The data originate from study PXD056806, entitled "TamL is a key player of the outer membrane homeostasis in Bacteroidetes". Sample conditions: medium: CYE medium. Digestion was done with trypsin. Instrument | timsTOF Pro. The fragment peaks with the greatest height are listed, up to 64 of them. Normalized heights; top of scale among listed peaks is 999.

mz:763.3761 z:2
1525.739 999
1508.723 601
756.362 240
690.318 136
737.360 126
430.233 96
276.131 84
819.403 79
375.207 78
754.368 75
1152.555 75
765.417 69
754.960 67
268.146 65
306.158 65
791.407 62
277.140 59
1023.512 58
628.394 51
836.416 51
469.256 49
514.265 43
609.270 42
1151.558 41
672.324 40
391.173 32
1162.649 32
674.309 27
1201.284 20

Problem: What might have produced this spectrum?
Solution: QFVEWVKDSTMR
Match confidence: confident, 99%

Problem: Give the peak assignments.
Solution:
m/z 276.131: b2
m/z 306.158: y2
m/z 375.207: b3
m/z 514.265: internal VEWV
m/z 609.270: y5
m/z 672.324: b5-H2O
m/z 690.318: b5
m/z 737.360: y6
m/z 754.368: prec-H2O++
m/z 819.403: y7-NH3
m/z 836.416: y7
m/z 1151.558: y9
m/z 1525.739: prec

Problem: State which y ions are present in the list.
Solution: y2, y5, y6, y7 and y9.

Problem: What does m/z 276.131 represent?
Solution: The peak at m/z 276.131 is b2: the first 2 residues (QF), charge 1+.